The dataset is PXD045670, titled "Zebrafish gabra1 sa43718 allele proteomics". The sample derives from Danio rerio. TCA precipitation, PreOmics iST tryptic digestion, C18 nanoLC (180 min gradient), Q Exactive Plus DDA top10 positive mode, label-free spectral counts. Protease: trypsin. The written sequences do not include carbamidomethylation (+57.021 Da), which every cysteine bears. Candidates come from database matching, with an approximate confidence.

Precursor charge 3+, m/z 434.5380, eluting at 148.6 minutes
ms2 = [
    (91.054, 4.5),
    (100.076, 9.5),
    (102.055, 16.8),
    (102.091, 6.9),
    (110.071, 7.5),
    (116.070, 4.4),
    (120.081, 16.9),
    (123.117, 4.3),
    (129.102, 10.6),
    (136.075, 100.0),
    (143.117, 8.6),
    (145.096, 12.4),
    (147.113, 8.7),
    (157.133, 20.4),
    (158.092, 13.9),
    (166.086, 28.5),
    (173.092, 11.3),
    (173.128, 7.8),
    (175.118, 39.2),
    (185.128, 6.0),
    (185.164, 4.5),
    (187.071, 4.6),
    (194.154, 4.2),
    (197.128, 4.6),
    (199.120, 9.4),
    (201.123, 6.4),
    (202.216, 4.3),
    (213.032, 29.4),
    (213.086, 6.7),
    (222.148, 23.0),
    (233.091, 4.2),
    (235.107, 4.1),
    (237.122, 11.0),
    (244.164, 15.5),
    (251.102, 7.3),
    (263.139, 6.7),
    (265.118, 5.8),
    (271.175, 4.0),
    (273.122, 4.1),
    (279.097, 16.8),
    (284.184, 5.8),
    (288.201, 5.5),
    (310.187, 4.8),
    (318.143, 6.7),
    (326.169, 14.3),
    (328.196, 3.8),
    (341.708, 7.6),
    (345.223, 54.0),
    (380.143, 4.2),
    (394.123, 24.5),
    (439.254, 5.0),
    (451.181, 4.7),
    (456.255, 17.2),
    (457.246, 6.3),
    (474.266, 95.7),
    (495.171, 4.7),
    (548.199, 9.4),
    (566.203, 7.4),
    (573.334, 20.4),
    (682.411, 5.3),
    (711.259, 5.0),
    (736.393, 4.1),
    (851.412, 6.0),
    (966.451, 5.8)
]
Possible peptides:
1. ATYDDYVEGLR (high)
Formula: C57H84N14O21
Calculated monoisotopic mass: 1300.5935 Da
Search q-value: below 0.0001
Protein: Myosin, light chain 1, alkali; skeletal, fast (myl1, Q6P0G6)
Position in protein: 123-133
Stretches of unproven order: A1-T2
Peak assignments:
102.055 immonium E
136.075 immonium Y
145.096 a2
158.092 y1-NH3
173.092 b2
175.118 y1
187.071 EG internal
237.122 TY-CO internal
251.102 YD-CO internal
263.139 YV internal
265.118 TY internal
271.175 y2-NH3
279.097 YD internal
288.201 y2
318.143 b3-H2O
328.196 y3-NH3
345.223 y3
380.143 TYD internal
394.123 YDD internal
451.181 b4
456.255 y4-H2O
474.266 y4
495.171 TYDD internal
548.199 b5-H2O
566.203 b5
573.334 y5
711.259 b6-H2O
736.393 y6
966.451 y8